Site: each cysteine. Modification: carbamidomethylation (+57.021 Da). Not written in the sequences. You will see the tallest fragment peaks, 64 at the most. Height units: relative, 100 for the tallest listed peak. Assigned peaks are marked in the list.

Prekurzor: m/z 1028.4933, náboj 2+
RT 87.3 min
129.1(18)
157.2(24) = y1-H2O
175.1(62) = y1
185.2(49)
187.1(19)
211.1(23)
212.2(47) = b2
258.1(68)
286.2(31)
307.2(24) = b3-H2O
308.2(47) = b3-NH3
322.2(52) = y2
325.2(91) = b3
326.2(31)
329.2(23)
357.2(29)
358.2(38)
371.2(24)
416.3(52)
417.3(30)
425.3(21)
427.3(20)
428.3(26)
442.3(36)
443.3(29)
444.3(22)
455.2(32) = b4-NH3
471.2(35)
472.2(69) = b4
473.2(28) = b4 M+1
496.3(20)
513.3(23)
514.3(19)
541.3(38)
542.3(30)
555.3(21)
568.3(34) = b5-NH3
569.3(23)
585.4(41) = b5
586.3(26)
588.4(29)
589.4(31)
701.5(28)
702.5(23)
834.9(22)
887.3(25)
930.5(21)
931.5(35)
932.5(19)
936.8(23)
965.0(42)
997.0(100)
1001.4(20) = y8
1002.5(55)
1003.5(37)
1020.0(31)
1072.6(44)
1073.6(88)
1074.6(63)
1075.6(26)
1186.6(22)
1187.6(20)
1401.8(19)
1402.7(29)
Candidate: NPLFLLDEIDKM(ox)SSDM(ox)R, probability 0.90
Modifications: oxidation on M12 and oxidation on M16
Explained intensity: 26%
Bond coverage: 7 of 16
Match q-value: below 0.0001
Neutral mass: 2054.972 Da
Stretches of unproven order: N1-P2, L6-I9, D10-D15

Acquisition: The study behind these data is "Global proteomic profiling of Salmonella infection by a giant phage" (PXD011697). The sample was taken from Salmonella phage SPN3US. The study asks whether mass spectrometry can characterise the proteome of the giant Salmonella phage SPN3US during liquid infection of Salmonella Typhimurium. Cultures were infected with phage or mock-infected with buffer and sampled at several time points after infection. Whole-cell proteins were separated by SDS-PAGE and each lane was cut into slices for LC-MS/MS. Proteolysis was carried out with trypsin. Run on Orbitrap Fusion Lumos. Fragment m/z values are accurate only to about 0.5.